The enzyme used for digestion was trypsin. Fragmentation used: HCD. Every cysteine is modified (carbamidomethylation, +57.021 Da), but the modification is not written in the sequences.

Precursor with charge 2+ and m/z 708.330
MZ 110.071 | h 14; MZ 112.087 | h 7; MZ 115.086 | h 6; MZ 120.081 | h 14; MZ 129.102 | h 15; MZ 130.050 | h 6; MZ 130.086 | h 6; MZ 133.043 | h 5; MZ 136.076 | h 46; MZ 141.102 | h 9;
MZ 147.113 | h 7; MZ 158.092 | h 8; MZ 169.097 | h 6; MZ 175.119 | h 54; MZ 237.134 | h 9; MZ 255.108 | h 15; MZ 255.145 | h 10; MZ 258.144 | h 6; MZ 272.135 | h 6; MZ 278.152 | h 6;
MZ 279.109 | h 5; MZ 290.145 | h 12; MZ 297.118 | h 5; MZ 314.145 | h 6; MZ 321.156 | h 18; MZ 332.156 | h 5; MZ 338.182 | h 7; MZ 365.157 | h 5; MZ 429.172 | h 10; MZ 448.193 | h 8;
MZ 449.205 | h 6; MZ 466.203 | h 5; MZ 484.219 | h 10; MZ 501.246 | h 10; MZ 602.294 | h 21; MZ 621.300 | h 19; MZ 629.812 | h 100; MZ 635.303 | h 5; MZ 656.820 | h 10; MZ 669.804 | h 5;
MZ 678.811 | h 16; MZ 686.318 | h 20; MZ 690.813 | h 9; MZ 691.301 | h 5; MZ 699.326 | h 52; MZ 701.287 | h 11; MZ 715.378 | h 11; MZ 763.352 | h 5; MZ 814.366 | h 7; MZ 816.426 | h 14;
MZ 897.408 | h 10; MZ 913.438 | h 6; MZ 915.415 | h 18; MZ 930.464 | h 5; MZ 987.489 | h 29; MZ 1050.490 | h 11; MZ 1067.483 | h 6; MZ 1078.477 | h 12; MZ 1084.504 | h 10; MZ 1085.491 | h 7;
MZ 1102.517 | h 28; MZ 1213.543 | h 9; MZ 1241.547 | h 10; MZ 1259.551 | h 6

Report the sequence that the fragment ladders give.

In neutral form, the 2+ precursor at m/z 708.330 has a mass of 1414.645 Da.

Reading the y ions from the C-terminus, with water plus a proton (19.018) as the start:
y1 175.119: +156.101 = R
y2 338.182: +163.063 = Y
y3 501.246: +163.064 = Y
y4 602.294: +101.048 = T
y5 715.378: +113.084 = L/I
y6 816.426: +101.048 = T
y7 930.464: +114.038 = N
y8 987.489: +57.025 = G
y9 1102.517: +115.028 = D
The whole peptide (MH+) lies 313.14 above the last y ion, matching an unread stretch

The b ions, taken from the N-terminus, build up from a proton (1.007):
b(n) 314.145: +313.138 = an unread stretch
b(n) 429.172: +115.027 = D
b(n) 701.287: +272.115 = an unread stretch
b(n) 814.366: +113.079 = L/I
b(n) 915.415: +101.049 = T
b(n) 1078.477: +163.062 = Y
b(n) 1241.547: +163.070 = Y
Spacing between the final b ion and MH+ minus water: 156.10 = R

These steps get as far as [313.138]DGNTLTYYR, leaving the gaps open. I and L are not distinguished.

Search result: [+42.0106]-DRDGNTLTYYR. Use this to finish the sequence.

The gap of 313.138 is [+42.0106]-DR, calculated 313.139.
The peptide's calculated mass is 1414.648 Da.

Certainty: firm
Ion assignments:
175.119,y1
338.182,y2
501.246,y3
602.294,y4
715.378,y5
816.426,y6
930.464,y7
987.489,y8
1102.517,y9
629.812,y10 2+
314.145,b2
429.172,b3
701.287,b6
814.366,b7
915.415,b8
1078.477,b9
1241.547,b10
158.092,y1-NH3
321.156,y2-NH3
484.219,y3-NH3
913.438,y7-NH3
1084.504,y9-H2O
1085.491,y9-NH3
621.300,y10-NH3 2+
297.118,b2-NH3
897.408,b8-H2O
449.205,b8-H2O 2+
130.050,a1
1050.490,a9
1213.543,a10
699.326,precursor-H2O 2+
272.135,RD internal
112.087,R-NH3 immonium
136.076,Y immonium